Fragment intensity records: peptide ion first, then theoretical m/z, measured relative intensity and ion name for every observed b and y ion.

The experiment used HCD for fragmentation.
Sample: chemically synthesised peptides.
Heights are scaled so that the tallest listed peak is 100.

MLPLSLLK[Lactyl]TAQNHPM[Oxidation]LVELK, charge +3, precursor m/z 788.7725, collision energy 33
147.113 = 100 <y1>; 245.132 = 24 <b2>; 260.197 = 59 <y2>;
389.239 = 46 <y3>; 488.308 = 17 <y4>; 698.866 = 30 <y12^2+>;
798.924 = 36 <y13^2+>; 845.480 = 27 <y7>; 955.524 = 53 <y16^2+>;
1060.593 = 31 <y18^2+>; 1396.725 = 36 <y12>

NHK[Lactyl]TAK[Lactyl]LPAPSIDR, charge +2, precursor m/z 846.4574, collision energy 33
175.119 = 34 <y1>; 252.109 = 90 <b2>; 290.146 = 5 <y2>;
452.225 = 49 <b3>; 490.262 = 14 <y4>; 553.273 = 11 <b4>;
587.315 = 36 <y5>; 624.310 = 10 <b5>; 658.352 = 7 <y6>;
755.405 = 100 <y7>; 789.436 = 10 <y13^2+>; 824.426 = 19 <b6>;
868.489 = 34 <y8>; 937.510 = 15 <b7>; 1068.605 = 29 <y9>;
1139.642 = 28 <y10>; 1240.690 = 69 <y11>; 1440.806 = 47 <y12>

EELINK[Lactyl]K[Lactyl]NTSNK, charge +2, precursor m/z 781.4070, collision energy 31
147.113 = 17 <y1>; 259.092 = 100 <b2>; 261.156 = 11 <y2>;
348.188 = 16 <y3>; 372.177 = 50 <b3>; 449.235 = 17 <y4>;
482.259 = 4 <y7^2+>; 485.261 = 3 <b4>; 539.280 = 9 <y8^2+>;
563.278 = 36 <y5>; 595.822 = 5 <y9^2+>; 651.333 = 1 <b10^2+>;
652.364 = 4 <y10^2+>; 763.394 = 59 <y6>; 963.511 = 28 <y7>;
999.536 = 1 <b7>; 1077.553 = 90 <y8>; 1190.638 = 35 <y9>;
1303.722 = 10 <y10>

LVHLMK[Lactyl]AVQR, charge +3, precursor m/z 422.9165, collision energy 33
175.119 = 100 <y1>; 201.627 = 3 <y3^2+>; 213.160 = 2 <b2>;
303.178 = 26 <y2>; 350.219 = 37 <b3>; 402.246 = 31 <y3>;
463.303 = 23 <b4>; 473.283 = 45 <y4>; 527.795 = 5 <y8^2+>;
594.343 = 9 <b5>; 673.399 = 12 <y5>; 794.459 = 3 <b6>;
804.440 = 10 <y6>; 917.524 = 13 <y7>

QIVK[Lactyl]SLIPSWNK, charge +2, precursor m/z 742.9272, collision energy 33
147.113 = 5 <y1>; 242.150 = 18 <b2>; 261.156 = 13 <y2>;
341.218 = 10 <b3>; 447.235 = 9 <y3>; 534.267 = 6 <y4>;
541.334 = 2 <b4>; 572.822 = 1 <y9^2+>; 628.366 = 2 <b5>;
631.320 = 100 <y5>; 741.451 = 2 <b6>; 744.404 = 15 <y6>;
857.488 = 6 <y7>; 944.520 = 26 <y8>; 1144.636 = 14 <y9>;
1243.704 = 14 <y10>

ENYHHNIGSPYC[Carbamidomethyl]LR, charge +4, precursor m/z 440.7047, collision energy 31
144.605 = 1 <y2^2+>; 175.119 = 36 <y1>; 224.620 = 6 <y3^2+>;
244.093 = 1 <b2>; 288.203 = 23 <y2>; 354.679 = 5 <y5^2+>;
398.162 = 9 <b6^2+>; 406.201 = 3 <y10^3+>; 426.705 = 1 <y7^2+>;
448.234 = 100 <y3>; 454.704 = 4 <b7^2+>; 483.215 = 20 <b8^2+>;
526.731 = 39 <b9^2+>; 540.269 = 1 <y9^2+>; 544.215 = 1 <b4>;
544.256 = 1 <y13^3+>; 575.257 = 3 <b10^2+>; 608.798 = 1 <y10^2+>;
611.297 = 15 <y4>; 656.789 = 3 <b11^2+>; 681.274 = 1 <b5>;
736.804 = 1 <b12^2+>; 795.317 = 5 <b6>; 965.422 = 2 <b8>;
1052.454 = 2 <b9>

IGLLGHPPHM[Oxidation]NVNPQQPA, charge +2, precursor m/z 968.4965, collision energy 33
187.108 = 54 <y2>; 284.197 = 21 <b3>; 540.278 = 25 <y5>;
591.361 = 96 <b6>; 592.306 = 15 <b11^2+>; 641.840 = 26 <b12^2+>;
688.414 = 19 <b7>; 698.861 = 89 <b13^2+>; 747.388 = 20 <b14^2+>;
811.417 = 14 <b15^2+>; 922.526 = 16 <b9>; 1069.561 = 11 <b10>;
1282.672 = 38 <b12>; 1396.715 = 100 <b13>

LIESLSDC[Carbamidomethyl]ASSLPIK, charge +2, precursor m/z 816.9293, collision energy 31
147.113 = 98 <y1>; 227.175 = 100 <b2>; 260.197 = 8 <y2>;
356.218 = 39 <b3>; 357.250 = 41 <y3>; 443.250 = 41 <b4>;
470.334 = 6 <y4>; 557.366 = 6 <y5>; 639.324 = 6 <y12^2+>;
643.366 = 4 <b6>; 644.398 = 16 <y6>; 703.845 = 4 <y13^2+>;
715.435 = 5 <y7>; 760.387 = 32 <y14^2+>; 875.466 = 17 <y8>;
918.424 = 10 <b8>; 989.461 = 12 <b9>; 990.492 = 16 <y9>;
1077.525 = 40 <y10>; 1190.609 = 3 <y11>; 1277.641 = 45 <y12>;
1406.683 = 19 <y13>

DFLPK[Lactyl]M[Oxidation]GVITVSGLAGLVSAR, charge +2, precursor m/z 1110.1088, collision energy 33
175.119 = 34 <y1>; 263.103 = 24 <b2>; 333.188 = 13 <y3>;
432.257 = 9 <y4>; 602.362 = 13 <y6>; 673.399 = 12 <y7>;
843.505 = 43 <y9>; 922.519 = 41 <y18^2+>; 930.537 = 57 <y10>;
1029.605 = 29 <y11>; 1130.653 = 84 <y12>; 1243.737 = 100 <y13>;
1342.805 = 10 <y14>; 1399.827 = 69 <y15>; 1546.862 = 23 <y16>;
1844.031 = 12 <y18>

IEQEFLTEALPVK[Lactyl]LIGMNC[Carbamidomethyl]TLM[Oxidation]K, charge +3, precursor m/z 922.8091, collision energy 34
147.113 = 66 <y1>; 243.134 = 47 <b2>; 294.148 = 70 <y2>;
371.193 = 33 <b3>; 407.232 = 30 <y3>; 500.235 = 33 <b4>;
508.280 = 23 <y4>; 647.304 = 36 <b5>; 760.388 = 52 <b6>;
970.415 = 32 <y8>; 990.478 = 38 <b8>; 1061.515 = 100 <b9>;
1174.599 = 67 <b10>

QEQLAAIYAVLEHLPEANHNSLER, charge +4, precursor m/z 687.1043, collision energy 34
175.119 = 22 <y1>; 258.108 = 8 <b2>; 304.162 = 1 <y2>;
378.193 = 3 <y6^2+>; 386.167 = 3 <b3>; 417.246 = 6 <y3>;
435.215 = 2 <y7^2+>; 470.733 = 2 <y8^2+>; 472.904 = 2 <y12^3+>;
504.278 = 3 <y4>; 553.613 = 2 <y14^3+>; 570.288 = 1 <b5>;
583.781 = 10 <y10^2+>; 586.636 = 3 <y15^3+>; 610.315 = 2 <y16^3+>;
618.321 = 8 <y5>; 640.323 = 5 <y11^2+>; 641.325 = 3 <b6>;
664.669 = 5 <y17^3+>; 702.364 = 100 <y18^3+>; 708.853 = 7 <y12^2+>;
754.409 = 2 <b7>; 755.379 = 3 <y6>; 773.374 = 6 <y13^2+>;
787.417 = 8 <y21^3+>; 829.916 = 9 <y14^2+>; 869.422 = 3 <y7>;
879.450 = 8 <y15^2+>; 914.969 = 10 <y16^2+>; 940.460 = 4 <y8>;
996.500 = 12 <y17^2+>; 1053.042 = 2 <y18^2+>; 1088.561 = 9 <y19^2+>;
1124.079 = 2 <y20^2+>; 1166.555 = 44 <y10>; 1279.639 = 8 <y11>;
1416.698 = 4 <y12>